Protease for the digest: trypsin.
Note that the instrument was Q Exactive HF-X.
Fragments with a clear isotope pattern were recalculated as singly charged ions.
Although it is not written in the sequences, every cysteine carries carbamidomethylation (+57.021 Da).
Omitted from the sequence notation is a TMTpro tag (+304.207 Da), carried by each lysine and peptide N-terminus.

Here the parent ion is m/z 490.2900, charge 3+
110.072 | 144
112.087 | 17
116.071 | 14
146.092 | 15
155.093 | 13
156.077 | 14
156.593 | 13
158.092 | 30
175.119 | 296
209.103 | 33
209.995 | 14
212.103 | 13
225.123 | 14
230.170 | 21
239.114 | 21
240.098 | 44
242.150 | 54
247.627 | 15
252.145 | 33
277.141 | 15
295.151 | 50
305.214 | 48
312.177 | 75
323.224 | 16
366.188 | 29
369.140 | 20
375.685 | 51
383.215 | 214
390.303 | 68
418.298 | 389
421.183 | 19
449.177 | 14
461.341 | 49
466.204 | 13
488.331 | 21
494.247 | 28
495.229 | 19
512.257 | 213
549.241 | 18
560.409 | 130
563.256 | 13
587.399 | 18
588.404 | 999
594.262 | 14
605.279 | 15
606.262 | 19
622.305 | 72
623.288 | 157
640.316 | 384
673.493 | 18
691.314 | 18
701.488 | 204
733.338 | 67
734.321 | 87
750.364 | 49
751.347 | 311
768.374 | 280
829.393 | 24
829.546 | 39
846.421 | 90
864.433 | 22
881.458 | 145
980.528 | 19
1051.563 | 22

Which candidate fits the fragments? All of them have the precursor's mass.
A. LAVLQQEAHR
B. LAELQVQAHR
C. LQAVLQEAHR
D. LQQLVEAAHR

LAVLQQEAHR, candidate A.

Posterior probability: 0.99
Fragment ions:
mz,ion
110.072,imm. H
112.087,imm. R-17
156.593,y2^2
158.092,y1-17
175.119,y1
209.103,internal AH
242.150,internal LQ
247.627,y4-18^2
295.151,y2-17
305.214,whole tag
312.177,y2
366.188,y3-17
375.685,y6-18^2
383.215,y3
390.303,a1
418.298,b1
461.341,a2
466.204,internal QEAH
494.247,y4-18
495.229,y4-17
512.257,y4
560.409,a3
588.404,b3
622.305,y5-18
623.288,y5-17
640.316,y5
673.493,a4
701.488,b4
750.364,y6-18
751.347,y6-17
768.374,y6
829.546,b5
864.433,y7-17
881.458,y7
980.528,y8
1051.563,y9